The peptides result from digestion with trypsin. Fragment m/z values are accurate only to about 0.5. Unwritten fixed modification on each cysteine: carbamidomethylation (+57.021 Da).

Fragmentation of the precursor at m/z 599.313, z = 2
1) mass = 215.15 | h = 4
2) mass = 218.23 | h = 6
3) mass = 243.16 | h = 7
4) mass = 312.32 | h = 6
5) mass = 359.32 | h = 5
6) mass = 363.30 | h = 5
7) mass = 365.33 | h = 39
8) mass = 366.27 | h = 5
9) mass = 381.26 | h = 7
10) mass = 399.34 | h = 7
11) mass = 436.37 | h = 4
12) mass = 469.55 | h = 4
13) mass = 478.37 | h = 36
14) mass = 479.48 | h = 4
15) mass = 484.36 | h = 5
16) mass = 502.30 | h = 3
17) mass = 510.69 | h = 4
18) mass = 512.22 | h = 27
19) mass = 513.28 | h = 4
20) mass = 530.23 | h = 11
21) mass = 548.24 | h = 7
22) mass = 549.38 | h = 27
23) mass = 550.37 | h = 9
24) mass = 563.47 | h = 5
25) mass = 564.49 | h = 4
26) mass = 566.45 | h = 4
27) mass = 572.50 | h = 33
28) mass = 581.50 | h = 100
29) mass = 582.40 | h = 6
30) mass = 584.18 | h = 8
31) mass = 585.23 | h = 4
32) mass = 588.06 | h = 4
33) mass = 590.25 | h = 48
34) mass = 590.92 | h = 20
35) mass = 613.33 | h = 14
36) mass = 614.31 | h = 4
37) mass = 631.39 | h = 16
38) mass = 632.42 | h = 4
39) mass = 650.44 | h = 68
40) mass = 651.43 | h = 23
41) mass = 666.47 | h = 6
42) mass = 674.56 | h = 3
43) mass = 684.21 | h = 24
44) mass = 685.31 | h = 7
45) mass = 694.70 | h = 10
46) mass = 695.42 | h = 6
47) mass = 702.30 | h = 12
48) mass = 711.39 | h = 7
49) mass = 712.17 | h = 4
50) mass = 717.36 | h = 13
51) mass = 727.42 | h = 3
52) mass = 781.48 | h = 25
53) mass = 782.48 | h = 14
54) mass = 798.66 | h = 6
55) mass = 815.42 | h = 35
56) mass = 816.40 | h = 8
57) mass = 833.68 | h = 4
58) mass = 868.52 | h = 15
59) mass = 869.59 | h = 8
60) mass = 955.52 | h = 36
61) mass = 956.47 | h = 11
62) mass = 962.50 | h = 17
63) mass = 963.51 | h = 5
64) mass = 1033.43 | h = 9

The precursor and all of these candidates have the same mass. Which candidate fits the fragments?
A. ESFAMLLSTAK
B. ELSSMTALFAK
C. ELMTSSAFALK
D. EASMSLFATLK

Final answer: B, ELSSMTALFAK.

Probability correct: 99%
Fragment matches:
m/z 215.15: a2
m/z 218.23: y2
m/z 243.16: b2
m/z 312.32: b3-H2O
m/z 365.33: y3
m/z 366.27: y3 isotope
m/z 399.34: b4-H2O
m/z 478.37: y4
m/z 479.48: y4 isotope
m/z 530.23: b5-H2O
m/z 548.24: b5
m/z 549.38: y5
m/z 550.37: y5 isotope
m/z 590.25: precursor-H2O^2
m/z 631.39: b6-H2O
m/z 650.44: y6
m/z 651.43: y6 isotope
m/z 702.30: b7-H2O
m/z 781.48: y7
m/z 782.48: y7 isotope
m/z 815.42: b8-H2O
m/z 816.40: b8-H2O isotope
m/z 868.52: y8
m/z 869.59: y8 isotope
m/z 955.52: y9
m/z 956.47: y9 isotope
m/z 962.50: b9-H2O
m/z 963.51: b9-H2O isotope